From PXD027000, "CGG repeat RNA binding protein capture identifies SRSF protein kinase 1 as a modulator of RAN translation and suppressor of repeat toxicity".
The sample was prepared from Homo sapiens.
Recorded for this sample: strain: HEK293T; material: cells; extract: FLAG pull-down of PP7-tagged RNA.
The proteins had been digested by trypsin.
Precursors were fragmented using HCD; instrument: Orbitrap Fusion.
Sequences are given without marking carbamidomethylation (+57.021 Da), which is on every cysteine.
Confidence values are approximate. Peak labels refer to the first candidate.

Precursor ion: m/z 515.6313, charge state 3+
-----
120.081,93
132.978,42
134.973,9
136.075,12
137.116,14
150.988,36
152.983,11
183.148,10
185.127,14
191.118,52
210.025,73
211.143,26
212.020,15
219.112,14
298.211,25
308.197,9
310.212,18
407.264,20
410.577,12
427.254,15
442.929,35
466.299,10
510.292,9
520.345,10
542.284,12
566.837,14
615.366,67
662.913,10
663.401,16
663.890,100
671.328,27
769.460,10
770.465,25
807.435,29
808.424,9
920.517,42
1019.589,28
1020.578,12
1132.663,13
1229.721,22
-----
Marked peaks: 185.13 y(1) +R[+10.0083], 298.21 y(2) +L, 427.25 y(3) +E, 542.28 y(4) +D, 671.33 y(5) +E, 807.44 y(6) +K[+8.0142], 920.52 y(7) +I, 1019.59 y(8) +V, 510.29 y(8)²⁺, 1132.66 y(9) +L, 566.84 y(9)²⁺, 1229.72 y(10) +P, 615.37 y(10)²⁺, 410.58 y(10)³⁺, 663.89 y(11)²⁺ +P, 442.93 y(11)³⁺, 219.11 b(2) +FA, 191.12 a(2), 183.15 internal-PL-CO, 211.14 internal-PL, 308.20 internal-PPL, 310.21 internal-PLV, 407.26 internal-PPLV, 120.08 Imm-F
Proposed peptide: FAPPLVIK[+8.0142]EDELR[+10.0083], probability 99%
PTMs: a heavy SILAC label on K8 and a heavy SILAC label on R13; Molecular formula: C59[13C]12H115N11[15N]6O20; Precursor error: -0.5 ppm; Intensity explained: 69%; Backbone bonds with an ion: 11 of 12; Protein match: Ornithine aminotransferase, mitochondrial (OAT, P04181); Protein's organism: Homo sapiens; Precursor neutral mass: 1543.872 Da